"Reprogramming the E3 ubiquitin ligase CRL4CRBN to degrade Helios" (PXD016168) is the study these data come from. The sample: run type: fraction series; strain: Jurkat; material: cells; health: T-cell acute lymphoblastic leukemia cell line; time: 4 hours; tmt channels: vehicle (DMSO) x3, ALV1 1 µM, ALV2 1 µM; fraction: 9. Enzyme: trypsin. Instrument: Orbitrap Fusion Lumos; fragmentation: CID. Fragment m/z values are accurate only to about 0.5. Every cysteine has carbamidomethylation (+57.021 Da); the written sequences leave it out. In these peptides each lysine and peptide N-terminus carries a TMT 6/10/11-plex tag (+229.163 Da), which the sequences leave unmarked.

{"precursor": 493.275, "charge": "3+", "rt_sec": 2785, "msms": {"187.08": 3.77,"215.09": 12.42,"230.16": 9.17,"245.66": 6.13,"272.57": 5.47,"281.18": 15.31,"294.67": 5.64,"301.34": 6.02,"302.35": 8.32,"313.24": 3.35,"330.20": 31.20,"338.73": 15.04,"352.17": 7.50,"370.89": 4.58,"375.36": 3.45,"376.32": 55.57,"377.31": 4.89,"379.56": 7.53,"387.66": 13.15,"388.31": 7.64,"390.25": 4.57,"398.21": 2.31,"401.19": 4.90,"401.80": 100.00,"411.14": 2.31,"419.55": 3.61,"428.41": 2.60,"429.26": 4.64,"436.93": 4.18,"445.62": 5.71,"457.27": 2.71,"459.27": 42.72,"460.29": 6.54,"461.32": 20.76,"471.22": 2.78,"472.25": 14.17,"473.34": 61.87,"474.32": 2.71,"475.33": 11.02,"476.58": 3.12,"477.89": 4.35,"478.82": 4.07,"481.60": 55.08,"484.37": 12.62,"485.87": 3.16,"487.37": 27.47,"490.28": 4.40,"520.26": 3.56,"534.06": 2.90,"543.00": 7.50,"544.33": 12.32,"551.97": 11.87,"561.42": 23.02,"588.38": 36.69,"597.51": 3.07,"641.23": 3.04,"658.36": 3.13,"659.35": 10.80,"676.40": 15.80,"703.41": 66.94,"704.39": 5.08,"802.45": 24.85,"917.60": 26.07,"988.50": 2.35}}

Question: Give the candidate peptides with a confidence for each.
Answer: CVVDVDANK [99%]

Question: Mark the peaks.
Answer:
376.32,y1
490.28,y2
561.42,y3
281.18,y3++
676.40,y4
338.73,y4++
388.31,y5++
390.25,b1
588.38,b3
703.41,b4
802.45,b5
401.80,b5++
917.60,b6
459.27,b6++
988.50,b7
551.97,b8++
473.34,y2-NH3
544.33,y3-NH3
658.36,y4-H2O
659.35,y4-NH3
461.32,a2
472.25,y2-H2O or b2-NH3
487.37,prec-H2O+++
377.31,y1 iso1
474.32,y2-NH3 iso1
704.39,b4 iso1

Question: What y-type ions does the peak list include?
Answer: y1, y2, y3, y4 and y5.

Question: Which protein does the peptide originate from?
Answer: Kinesin-like protein KIF13B (KIF13B, Q9NQT8), residues 26 to 34.

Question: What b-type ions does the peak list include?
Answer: b1, b3, b4, b5, b6, b7 and b8.

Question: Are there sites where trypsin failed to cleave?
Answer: Zero.